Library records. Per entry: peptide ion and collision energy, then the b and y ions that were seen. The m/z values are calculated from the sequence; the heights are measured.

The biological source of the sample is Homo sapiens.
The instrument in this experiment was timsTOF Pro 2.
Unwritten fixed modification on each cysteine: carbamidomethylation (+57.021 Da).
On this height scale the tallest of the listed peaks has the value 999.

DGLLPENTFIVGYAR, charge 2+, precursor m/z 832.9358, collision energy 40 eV
m=246.1561 i=59 "y2"
m=286.1397 i=643 "b3"
m=399.2238 i=228 "b4"
m=409.2194 i=76 "y3"
m=466.2408 i=430 "y4"
m=496.2766 i=58 "b5"
m=565.3093 i=311 "y5"
m=625.3192 i=139 "b6"
m=678.3933 i=208 "y6"
m=739.3621 i=45 "b7"
m=825.4617 i=154 "y7"
m=840.4098 i=28 "b8"
m=926.5095 i=69 "y8"
m=987.4782 i=61 "b9"
m=1040.5524 i=70 "y9"
m=1100.5623 i=12 "b10"
m=1169.5950 i=164 "y10"
m=1266.6477 i=999 "y11"
m=1379.7318 i=64 "y12"

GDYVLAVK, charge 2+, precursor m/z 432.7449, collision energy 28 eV
m=246.1812 i=133 "y2"
m=317.2183 i=999 "y3"
m=336.1190 i=209 "b3"
m=430.3024 i=951 "y4"
m=435.1874 i=323 "b4"
m=529.3708 i=657 "y5"
m=692.4341 i=247 "y6"

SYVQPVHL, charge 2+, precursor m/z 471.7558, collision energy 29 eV
m=251.1026 i=619 "b2"
m=269.1608 i=666 "y2"
m=368.2292 i=361 "y3"
m=465.2820 i=999 "y4"
m=478.2296 i=685 "b4"
m=593.3406 i=190 "y5"
m=692.4090 i=200 "y6"